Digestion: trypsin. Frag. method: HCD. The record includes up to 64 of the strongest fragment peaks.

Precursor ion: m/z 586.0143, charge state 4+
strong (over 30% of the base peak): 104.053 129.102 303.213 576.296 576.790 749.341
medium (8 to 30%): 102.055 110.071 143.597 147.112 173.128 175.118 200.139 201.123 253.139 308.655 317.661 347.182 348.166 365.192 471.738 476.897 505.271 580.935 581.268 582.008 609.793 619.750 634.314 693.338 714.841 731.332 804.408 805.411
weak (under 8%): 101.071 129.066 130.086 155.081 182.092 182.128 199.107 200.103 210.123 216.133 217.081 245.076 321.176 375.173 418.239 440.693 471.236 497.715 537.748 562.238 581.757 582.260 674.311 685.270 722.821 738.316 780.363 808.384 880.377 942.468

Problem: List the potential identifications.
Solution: KSLEGTKNNMDENMDESDKR (confident, 99%)

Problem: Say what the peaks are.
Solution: 102.055 Imm-E, 104.053 Imm-M, 143.597 y2-NH3++, 173.128 internal-SL-CO, 175.118 y1, 199.107 b2-NH3, 201.123 internal-SL, 216.133 b2, 217.081 internal-ES, 245.076 internal-DE, 253.139 y4++, 303.213 y2, 308.655 y5-H2O++, 317.661 y5++, 375.173 y6++, 418.239 y3, 440.693 y7++, 497.715 y8++, 505.271 y4, 562.238 y9++, 581.757 precursor-NH3++++, 582.008 precursor-NH3++++ iso1, 582.260 precursor-NH3++++ iso2, 609.793 b11++, 619.750 y10++, 634.314 y5, 674.311 b12++, 685.270 y11++, 722.821 b13-NH3++, 731.332 b13++, 738.316 y19+++, 749.341 y6, 880.377 y7

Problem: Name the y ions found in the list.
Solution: y1, y2, y3, y4, y5, y6, y7, y8, y9, y10, y11 and y19.

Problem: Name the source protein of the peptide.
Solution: Nucleosome-remodeling factor subunit BPTF (BPTF, Q12830), residues 1059 to 1078.

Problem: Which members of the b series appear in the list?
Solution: b2, b11, b12 and b13.